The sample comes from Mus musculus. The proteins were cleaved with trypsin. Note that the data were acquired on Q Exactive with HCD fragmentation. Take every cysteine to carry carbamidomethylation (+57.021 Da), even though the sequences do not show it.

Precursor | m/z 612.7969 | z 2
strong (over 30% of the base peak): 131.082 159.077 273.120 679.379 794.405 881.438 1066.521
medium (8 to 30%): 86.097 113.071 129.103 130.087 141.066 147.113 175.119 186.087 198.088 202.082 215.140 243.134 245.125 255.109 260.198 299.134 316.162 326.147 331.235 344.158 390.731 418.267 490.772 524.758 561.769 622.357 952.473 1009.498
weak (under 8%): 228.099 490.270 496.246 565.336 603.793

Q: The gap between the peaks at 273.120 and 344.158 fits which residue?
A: Peak-to-peak difference 71.038; matches alanine (A), residue mass 71.037.

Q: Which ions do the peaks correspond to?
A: y1 = 147.113, y2 = 260.198, y3 = 331.235, y4 = 418.267, y5 = 565.336, y6 = 622.357, y7 = 679.379, y8 = 794.405, y9 = 881.438, y10 = 952.473, y11 = 1009.498, y12 = 1066.521, b2 = 159.077, b4 = 273.120, b5 = 344.158, y1-H2O = 129.103, y1-NH3 = 130.087, y11-H2O²⁺ = 496.246, y12-H2O²⁺ = 524.758, b2-H2O = 141.066, b3-H2O = 198.088, b4-H2O = 255.109, b5-H2O = 326.147, a2 = 131.082, a4 = 245.125, a5 = 316.162, precursor-H2O²⁺ = 603.793, GGA internal = 186.087, SGG internal = 202.082, L/I immonium = 86.097

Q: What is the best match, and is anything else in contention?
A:
- ASGGASDGGFSAIK: 0.99

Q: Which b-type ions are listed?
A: b2, b4 and b5.